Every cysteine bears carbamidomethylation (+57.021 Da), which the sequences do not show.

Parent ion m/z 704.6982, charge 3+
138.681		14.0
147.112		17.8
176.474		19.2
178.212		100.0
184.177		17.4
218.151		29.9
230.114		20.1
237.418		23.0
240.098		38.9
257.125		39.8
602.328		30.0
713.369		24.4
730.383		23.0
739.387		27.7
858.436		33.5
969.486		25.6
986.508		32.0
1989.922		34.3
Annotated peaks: 147.112 -> y1 | 218.151 -> y2 | 602.328 -> y5 | 730.383 -> y6 | 858.436 -> y7 | 986.508 -> y8 | 713.369 -> y6-NH3 | 969.486 -> y8-NH3 | 739.387 -> b7-H2O | 230.114 -> int QT | 257.125 -> int QQ
First choice: LASQQTQLQQQQQQQQAK [fairly high, 90%]
Calculated monoisotopic mass: 2111.0719 Da; Cleavages seen: 6 of 17; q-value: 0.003; Residues whose order the peaks leave open: L1-Q10

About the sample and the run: The study's record names Spodoptera frugiperda and Trichoplusia ni. Experimental condition: strain: High Five; material: cells; extract: tryptic peptides, high pH reversed-phase prefractionated; method: MaxQuant Andromeda peak list, HCD FTMS. Digested with trypsin. Fragments with a clear isotope pattern were recalculated as singly charged ions.